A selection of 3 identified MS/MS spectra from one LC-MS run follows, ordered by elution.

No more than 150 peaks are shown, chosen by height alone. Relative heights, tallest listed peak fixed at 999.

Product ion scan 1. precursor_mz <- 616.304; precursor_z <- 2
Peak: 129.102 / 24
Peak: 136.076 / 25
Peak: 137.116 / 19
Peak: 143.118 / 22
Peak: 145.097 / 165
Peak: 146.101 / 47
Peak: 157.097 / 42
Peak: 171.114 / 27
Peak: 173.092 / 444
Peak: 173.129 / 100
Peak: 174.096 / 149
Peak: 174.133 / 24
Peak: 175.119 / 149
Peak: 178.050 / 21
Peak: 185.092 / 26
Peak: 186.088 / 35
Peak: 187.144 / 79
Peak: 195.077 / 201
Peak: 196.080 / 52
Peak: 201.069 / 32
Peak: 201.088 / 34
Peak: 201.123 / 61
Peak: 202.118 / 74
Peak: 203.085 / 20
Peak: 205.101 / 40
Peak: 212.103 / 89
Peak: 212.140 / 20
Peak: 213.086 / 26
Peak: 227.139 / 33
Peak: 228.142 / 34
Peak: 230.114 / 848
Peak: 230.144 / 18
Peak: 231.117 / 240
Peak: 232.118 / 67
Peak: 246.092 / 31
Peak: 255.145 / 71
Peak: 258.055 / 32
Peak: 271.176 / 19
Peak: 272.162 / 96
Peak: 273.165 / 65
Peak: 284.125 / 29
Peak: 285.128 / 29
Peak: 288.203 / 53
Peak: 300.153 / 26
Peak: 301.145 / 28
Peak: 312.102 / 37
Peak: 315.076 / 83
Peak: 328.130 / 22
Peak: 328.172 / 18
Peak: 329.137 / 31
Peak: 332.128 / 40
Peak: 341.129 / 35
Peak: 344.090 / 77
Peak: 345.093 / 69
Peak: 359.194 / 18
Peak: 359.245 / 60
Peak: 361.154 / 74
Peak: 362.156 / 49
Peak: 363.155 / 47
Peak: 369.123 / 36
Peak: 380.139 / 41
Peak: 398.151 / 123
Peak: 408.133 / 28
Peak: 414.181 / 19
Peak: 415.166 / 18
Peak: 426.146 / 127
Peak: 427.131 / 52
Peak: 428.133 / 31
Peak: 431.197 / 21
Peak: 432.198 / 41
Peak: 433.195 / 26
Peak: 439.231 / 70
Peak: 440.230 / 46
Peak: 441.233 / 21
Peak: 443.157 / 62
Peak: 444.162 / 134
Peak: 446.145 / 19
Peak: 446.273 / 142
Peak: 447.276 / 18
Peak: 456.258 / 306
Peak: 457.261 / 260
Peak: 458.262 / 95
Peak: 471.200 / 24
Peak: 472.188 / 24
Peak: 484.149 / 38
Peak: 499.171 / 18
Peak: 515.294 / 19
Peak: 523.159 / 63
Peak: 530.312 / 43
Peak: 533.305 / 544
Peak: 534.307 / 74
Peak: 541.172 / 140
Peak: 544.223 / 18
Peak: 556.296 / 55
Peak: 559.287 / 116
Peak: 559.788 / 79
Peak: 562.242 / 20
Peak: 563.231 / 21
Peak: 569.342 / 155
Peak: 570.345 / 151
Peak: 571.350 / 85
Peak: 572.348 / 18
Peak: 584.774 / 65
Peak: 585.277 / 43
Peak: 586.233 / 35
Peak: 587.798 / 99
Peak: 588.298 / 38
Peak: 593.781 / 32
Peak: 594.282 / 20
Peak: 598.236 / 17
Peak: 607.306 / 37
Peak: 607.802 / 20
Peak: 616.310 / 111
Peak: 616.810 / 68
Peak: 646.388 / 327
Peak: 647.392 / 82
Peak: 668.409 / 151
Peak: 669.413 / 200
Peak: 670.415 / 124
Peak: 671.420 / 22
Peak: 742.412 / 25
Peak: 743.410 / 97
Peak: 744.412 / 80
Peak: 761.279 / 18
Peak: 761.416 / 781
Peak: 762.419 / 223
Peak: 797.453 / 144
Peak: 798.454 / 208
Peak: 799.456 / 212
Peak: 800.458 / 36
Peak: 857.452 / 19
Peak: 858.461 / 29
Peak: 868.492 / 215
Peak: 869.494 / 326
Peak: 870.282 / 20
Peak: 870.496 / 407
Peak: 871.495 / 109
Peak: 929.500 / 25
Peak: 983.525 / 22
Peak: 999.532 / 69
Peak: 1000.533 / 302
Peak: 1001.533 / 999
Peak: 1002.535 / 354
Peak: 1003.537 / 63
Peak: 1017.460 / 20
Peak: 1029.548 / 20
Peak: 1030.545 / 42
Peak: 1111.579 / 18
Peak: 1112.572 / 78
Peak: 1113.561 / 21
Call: C[+125.0477]K[+114.0429]DISSALR [90%]
Observed mass: 1230.593 Da
Fragment assignments: y1 175.119, y2 288.203, y4 446.273, y5 533.305, y6 646.388, y7 761.416, b2 471.200, b3 586.233, y2-NH3 271.176, y5-H2O 515.294, y7-H2O 743.410, a1 201.069, prec-H2O²⁺ 607.306, prec²⁺ 616.310, int. SAL 272.162, int. ISSA 359.194, y4+i 447.276, y5+i 534.307, prec²⁺+i 616.810, y6+i 647.392, y7-H2O+i 744.412, y7+i 762.419

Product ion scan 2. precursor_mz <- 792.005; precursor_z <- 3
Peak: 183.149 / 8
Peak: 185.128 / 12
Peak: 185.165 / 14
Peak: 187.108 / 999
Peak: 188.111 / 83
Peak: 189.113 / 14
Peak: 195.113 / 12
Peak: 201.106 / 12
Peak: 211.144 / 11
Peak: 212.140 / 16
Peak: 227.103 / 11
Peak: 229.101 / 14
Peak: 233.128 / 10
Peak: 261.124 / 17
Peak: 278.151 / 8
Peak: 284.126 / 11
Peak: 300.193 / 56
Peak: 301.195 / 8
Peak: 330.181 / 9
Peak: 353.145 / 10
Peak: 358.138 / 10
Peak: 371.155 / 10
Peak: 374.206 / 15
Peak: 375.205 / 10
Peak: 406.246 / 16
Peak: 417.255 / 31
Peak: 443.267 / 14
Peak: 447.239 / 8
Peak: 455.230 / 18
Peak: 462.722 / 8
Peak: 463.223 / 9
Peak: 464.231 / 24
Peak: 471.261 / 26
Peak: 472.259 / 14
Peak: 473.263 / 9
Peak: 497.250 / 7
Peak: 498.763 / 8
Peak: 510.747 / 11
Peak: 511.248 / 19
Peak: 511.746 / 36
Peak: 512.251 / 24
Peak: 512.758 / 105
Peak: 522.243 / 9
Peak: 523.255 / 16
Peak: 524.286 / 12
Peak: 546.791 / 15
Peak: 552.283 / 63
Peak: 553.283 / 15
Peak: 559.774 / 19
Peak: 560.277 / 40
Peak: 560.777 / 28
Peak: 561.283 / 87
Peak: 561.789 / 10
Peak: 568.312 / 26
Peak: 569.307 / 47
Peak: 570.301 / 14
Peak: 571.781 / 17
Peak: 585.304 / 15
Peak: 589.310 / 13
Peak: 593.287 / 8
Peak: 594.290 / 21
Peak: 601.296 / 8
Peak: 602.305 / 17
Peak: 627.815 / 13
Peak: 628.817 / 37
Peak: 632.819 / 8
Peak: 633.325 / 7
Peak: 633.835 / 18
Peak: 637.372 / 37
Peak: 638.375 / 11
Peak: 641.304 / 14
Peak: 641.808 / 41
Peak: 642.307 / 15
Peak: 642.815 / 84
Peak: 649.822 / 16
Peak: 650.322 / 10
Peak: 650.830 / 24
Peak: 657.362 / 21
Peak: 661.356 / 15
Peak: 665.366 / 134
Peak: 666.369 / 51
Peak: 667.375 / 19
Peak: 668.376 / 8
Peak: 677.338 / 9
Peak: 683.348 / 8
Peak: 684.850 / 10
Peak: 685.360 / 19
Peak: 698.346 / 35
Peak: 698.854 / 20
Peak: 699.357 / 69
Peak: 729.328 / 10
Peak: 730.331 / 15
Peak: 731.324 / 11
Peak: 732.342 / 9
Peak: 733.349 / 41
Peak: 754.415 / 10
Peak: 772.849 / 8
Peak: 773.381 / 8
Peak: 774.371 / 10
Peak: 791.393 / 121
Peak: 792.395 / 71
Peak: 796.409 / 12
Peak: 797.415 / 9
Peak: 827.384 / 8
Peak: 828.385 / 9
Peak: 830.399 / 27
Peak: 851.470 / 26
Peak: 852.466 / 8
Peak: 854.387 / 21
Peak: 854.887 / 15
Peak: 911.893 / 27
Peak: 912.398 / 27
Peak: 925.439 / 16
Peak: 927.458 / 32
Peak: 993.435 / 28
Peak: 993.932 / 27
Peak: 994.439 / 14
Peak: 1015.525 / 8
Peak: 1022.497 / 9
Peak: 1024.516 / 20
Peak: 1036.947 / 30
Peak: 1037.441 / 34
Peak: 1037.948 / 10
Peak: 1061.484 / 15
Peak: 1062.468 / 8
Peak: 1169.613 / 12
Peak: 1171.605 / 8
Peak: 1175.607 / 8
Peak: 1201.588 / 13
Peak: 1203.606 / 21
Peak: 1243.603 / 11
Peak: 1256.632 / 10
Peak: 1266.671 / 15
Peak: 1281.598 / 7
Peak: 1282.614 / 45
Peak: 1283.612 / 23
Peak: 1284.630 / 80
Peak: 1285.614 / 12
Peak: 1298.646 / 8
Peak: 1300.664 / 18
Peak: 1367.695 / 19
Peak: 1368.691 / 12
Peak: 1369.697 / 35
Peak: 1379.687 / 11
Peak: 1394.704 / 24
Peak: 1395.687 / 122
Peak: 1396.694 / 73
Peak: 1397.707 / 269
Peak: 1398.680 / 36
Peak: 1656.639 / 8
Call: [+42.0106]-ASTSYDYC[+125.0477]RVPMEDGDK[+114.0429]R [90%]
Observed mass: 2372.993 Da
Fragment assignments: y2 417.255, y4 589.310, y8 1061.484, y11²⁺ 772.849, y12²⁺ 854.387, y13²⁺ 911.893, y14²⁺ 993.435, y15²⁺ 1036.947, y8-H2O²⁺ 522.243, y10-H2O 1298.646, y10-H2O²⁺ 649.822, b3-H2O 284.126, b4-H2O 371.155, y10-H2O²⁺+i 650.322, y12²⁺+i 854.887, y13²⁺+i 912.398, y14²⁺+i 993.932, y14²⁺+2i 994.439, y15²⁺+i 1037.441, y15²⁺+2i 1037.948

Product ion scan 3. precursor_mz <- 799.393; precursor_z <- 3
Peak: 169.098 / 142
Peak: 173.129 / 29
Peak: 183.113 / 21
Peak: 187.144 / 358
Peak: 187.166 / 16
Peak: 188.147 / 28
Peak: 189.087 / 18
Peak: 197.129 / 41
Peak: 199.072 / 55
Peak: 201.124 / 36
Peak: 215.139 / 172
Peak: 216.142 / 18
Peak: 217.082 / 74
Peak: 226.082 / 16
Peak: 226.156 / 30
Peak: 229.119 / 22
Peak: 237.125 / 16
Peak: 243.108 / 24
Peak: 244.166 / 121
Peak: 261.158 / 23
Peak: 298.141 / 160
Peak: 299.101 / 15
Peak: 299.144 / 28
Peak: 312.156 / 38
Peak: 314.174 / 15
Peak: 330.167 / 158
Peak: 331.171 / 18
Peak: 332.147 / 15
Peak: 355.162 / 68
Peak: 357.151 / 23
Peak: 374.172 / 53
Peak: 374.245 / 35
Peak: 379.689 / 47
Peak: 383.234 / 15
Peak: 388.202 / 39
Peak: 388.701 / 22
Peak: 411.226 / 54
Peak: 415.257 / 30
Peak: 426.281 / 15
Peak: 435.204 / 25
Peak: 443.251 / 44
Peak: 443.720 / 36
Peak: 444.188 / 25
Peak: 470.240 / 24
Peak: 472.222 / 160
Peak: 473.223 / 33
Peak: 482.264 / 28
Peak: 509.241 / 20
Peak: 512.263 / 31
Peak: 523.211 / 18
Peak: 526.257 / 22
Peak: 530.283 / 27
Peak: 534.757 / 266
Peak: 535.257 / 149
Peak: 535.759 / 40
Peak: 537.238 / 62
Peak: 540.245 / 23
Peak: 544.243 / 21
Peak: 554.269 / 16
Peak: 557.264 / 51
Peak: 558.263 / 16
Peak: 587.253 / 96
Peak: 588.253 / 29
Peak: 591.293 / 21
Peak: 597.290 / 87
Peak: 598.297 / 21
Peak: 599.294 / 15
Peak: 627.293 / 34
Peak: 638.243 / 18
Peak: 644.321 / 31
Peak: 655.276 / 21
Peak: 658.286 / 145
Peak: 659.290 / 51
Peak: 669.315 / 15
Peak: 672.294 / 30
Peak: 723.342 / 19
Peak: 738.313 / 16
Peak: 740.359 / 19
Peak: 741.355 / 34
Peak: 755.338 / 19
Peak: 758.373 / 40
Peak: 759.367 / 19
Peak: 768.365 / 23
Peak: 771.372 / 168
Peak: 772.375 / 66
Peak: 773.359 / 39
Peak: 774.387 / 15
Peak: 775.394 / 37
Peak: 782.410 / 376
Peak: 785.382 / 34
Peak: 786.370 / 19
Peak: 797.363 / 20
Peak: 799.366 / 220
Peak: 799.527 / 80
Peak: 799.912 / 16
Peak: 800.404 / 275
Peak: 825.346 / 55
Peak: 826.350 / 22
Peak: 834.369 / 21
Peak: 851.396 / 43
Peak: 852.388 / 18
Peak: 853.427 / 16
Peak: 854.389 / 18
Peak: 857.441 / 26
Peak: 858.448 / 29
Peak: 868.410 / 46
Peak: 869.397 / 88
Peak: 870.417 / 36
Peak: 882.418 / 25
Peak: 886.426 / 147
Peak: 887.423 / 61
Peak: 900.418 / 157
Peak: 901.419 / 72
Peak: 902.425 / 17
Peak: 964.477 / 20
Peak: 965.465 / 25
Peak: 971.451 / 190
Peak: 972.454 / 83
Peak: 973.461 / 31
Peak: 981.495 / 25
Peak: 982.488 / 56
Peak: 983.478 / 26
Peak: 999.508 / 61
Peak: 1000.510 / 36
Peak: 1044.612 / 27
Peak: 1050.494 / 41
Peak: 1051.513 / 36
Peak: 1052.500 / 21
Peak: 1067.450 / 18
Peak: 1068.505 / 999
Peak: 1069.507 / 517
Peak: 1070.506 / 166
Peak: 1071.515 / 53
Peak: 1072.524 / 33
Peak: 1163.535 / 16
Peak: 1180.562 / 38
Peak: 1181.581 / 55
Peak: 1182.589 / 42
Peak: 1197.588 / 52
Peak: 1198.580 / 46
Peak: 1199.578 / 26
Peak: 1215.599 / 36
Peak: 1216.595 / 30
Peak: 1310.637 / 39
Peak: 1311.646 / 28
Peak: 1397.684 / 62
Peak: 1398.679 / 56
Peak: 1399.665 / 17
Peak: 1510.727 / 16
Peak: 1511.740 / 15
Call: TLDLSNNQLSEIPAELADC[+125.0477]PK [90%]
Observed mass: 2395.157 Da
Fragment assignments: y2 244.166, y3 472.222, y4 587.253, y5 658.286, y6 771.372, y7 900.418, y8 971.451, y9 1068.505, y9²⁺ 534.757, y10 1181.581, y10²⁺ 591.293, y11 1310.637, y12 1397.684, y13 1510.727, b2 215.139, b3 330.167, b4 443.251, b5 530.283, b6 644.321, b7 758.373, b8 886.426, b9 999.508, b11 1215.599, y2-H2O 226.156, y7-H2O 882.418, y9-H2O 1050.494, b2-H2O 197.129, b3-H2O 312.156, b5-H2O 512.263, b6-NH3 627.293, b7-H2O 740.359, b7-NH3 741.355, b8-H2O 868.410, b8-NH3 869.397, b9-H2O 981.495, b9-NH3 982.488, b11-H2O 1197.588, a2 187.144, a4 415.257, prec²⁺ 1198.580, int. PA 169.098, int. LS-CO 173.129, int. LS-H2O 183.113, int. SE-CO 189.087, int. SE-H2O 199.072, int. LS 201.124, int. SE 217.082, int. LD 229.119, int. NQ 243.108, int. PAE 298.141, int. AEL 314.174, int. NNQ 357.151, int. EIPA 411.226, int. NNQL 470.240, int. PAELA 482.264, int. PAELAD 597.290, a2+i 188.147, b2+i 216.142, int. PAE+i 299.144, b3+i 331.171, y3+i 473.223, y9²⁺+i 535.257, y9²⁺+2i 535.759, y4+i 588.253, int. PAELAD+i 598.297, int. PAELAD+2i 599.294, y5+i 659.290, y6+i 772.375, b8+i 887.423, y7+i 901.419, y7+2i 902.425, y8+i 972.454, y8+2i 973.461, b9+i 1000.510, y9+i 1069.507, y9+2i 1070.506, y9+3i 1071.515, y10+i 1182.589, b11+i 1216.595, y11+i 1311.646, y12+i 1398.679, y13+i 1511.740

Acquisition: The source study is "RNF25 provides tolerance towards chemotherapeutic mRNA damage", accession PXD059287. Sample: Homo sapiens. Recorded for this sample: strain: HAP1; material: cells; dose: 5 µM; time: 4 hours; extract: diGly (ubiquitin remnant) peptide enrichment. The peptides come from proteins digested with trypsin. The spectra come from Q Exactive Plus, and fragmentation was by HCD.